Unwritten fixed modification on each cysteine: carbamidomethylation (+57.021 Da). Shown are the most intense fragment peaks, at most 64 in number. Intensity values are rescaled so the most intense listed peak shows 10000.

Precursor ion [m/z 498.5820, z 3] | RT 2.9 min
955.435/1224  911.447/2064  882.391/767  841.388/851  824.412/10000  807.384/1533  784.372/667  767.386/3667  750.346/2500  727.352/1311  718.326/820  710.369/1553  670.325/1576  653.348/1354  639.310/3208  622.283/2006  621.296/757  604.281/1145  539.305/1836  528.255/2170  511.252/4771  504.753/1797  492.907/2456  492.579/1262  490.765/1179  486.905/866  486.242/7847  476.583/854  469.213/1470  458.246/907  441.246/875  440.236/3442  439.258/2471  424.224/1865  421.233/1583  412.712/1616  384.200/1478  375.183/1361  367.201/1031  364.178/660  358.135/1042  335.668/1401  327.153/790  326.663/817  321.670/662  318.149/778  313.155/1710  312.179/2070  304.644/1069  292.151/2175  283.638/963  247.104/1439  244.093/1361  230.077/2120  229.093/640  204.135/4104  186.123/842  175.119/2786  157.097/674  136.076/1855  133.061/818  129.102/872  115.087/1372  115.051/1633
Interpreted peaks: 175.119: y1 +R; 312.179: y2 +H; 440.236: y3 +Q; 539.305: y4 +V; 653.348: y5 +N; 710.369: y6 +G; 767.386: y7 +G; 384.200: y7²⁺; 824.412: y8 +G; 412.712: y8²⁺; 911.447: y9 +S; 504.753: y10²⁺ +P; 486.242: b5; 292.151: b6²⁺ +P; 670.325: b7 +S; 335.668: b7²⁺; 727.352: b8 +G; 364.178: b8²⁺; 784.372: b9 +G; 841.388: b10 +G; 955.435: b11 +N; 807.384: y8-NH3; 469.213: b5-NH3; 283.638: b6-NH3²⁺; 326.663: b7-H2O²⁺; 327.153: b7-NH3²⁺; 458.246: a5; 492.579: prec-H2O³⁺; 492.907: prec-NH3³⁺; 229.093: int(GGN)
Possible identities:
* GSR[Methyl]GNPSGGGNVQHR | very strong
Theoretical neutral mass: 1492.7243 Da
Neutral mass: 1492.724 Da
Likely also present: GGDQQSGYGK (2+), giving 115.051: b2; 204.135: y2; 230.077: b3; 358.135: b4; 367.201: y3; 511.252: y5; 639.310: y6; 882.391: y8

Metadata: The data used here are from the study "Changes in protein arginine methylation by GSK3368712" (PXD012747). The sample was obtained from Homo sapiens. The proteins were cleaved with trypsin. Fragmentation type: HCD.